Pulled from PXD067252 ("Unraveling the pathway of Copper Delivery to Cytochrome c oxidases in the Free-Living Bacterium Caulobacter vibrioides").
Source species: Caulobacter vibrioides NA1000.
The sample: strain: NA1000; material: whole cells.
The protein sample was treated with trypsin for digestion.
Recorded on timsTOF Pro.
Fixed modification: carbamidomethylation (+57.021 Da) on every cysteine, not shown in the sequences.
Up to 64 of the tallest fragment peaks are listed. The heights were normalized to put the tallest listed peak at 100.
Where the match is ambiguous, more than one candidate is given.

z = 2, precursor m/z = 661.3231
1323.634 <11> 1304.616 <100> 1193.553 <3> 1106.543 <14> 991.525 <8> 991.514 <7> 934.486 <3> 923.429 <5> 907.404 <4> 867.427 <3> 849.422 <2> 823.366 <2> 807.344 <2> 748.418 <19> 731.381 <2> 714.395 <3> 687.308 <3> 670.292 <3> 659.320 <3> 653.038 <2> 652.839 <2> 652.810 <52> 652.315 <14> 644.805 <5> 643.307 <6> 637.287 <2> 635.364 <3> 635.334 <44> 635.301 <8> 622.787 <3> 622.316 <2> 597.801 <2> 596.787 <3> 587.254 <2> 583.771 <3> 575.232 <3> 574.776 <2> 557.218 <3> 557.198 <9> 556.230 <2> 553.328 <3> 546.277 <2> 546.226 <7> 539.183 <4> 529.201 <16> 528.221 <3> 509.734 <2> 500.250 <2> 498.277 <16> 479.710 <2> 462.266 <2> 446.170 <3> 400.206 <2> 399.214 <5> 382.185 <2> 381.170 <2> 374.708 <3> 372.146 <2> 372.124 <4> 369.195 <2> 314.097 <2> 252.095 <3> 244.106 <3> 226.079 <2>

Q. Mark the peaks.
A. 399.214 (y3 +HSR), 498.277 (y4 +V), 635.334 (y5 +H), 748.418 (y6 +I), 374.708 (y6^2), 934.486 (y7 +W), 991.525 (y8 +G), 1106.543 (y9 +D), 687.308 (b6), 923.429 (b8 +HV), 382.185 (y3-NH3), 731.381 (y6-NH3), 314.097 (b3-NH3), 557.198 (b5-NH3), 670.292 (b6-NH3), 807.344 (b7-NH3), 652.315 (p-H2O^2), 652.810 (p-NH3^2), 244.106 (GW internal)

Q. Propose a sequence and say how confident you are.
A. QSDGWIHVHSR
Conf.: 0.99

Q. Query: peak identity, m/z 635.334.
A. The ion observed at m/z 635.334 is y5. It represents the last 5 residues (HVHSR), charge 1+.

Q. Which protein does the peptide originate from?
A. histidine kinase (cckA, A0A0H3C8Q4), residues 519 to 529.

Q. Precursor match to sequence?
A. We calculate m/z 661.3234, so the error is -0.5 ppm.